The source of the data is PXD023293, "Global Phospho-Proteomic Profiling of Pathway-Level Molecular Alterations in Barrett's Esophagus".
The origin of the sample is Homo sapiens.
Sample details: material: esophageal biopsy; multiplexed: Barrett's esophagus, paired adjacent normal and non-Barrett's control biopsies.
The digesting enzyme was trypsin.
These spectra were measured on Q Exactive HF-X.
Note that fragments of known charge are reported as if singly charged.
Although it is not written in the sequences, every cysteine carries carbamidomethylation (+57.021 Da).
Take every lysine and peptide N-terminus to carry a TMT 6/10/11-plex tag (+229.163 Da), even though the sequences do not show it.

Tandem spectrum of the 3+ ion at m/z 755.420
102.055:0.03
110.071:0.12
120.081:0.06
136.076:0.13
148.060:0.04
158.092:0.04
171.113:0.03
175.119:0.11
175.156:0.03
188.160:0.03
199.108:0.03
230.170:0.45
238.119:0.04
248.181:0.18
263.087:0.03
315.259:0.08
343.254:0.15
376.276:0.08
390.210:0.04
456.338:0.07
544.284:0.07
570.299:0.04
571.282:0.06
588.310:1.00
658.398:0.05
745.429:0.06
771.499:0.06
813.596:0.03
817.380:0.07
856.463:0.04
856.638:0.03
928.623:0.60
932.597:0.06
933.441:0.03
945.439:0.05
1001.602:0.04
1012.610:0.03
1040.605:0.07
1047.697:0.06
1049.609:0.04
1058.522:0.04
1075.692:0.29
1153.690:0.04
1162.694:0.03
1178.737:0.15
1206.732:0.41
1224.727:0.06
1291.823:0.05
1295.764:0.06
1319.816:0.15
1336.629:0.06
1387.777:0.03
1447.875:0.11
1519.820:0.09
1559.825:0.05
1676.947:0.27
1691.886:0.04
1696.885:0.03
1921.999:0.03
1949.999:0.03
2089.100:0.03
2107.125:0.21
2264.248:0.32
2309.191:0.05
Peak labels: 175.119: y1; 390.210: y4; 588.310: y6; 817.380: y9; 945.439: y10; 1058.522: y11; 1336.629: y13; 1921.999: y16; 343.254: b1; 456.338: b2; 813.596: b3; 928.623: b4; 1075.692: b5; 1206.732: b6; 1319.816: b7; 1447.875: b8; 1676.947: b11; 158.092: y1-17; 570.299: y6-18; 571.282: y6-17; 315.259: a1; 1047.697: a5; 1178.737: a6; 1291.823: a7; 2264.248: precursor; 171.113: PT-28 internal; 199.108: PT internal; 120.081: imm(F); 230.170: tag ion
What it could be: {"IIKDFMIQGGDPTGTGR": "99%"}
Modifications: only the fixed ones | Molecular formula: C94[13C]8H168N24[15N]2O29S | Calculated mass: 2263.2400 Da | Share of listed intensity explained: 70% | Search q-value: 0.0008 | Source protein: Peptidyl-prolyl cis-trans isomerase-like 1 (PPIL1, Q9Y3C6) | Location: 56-72 | Observed mass: 2263.238 Da | Residues the ladder does not order: G9-D11, P12-T13, G14-G16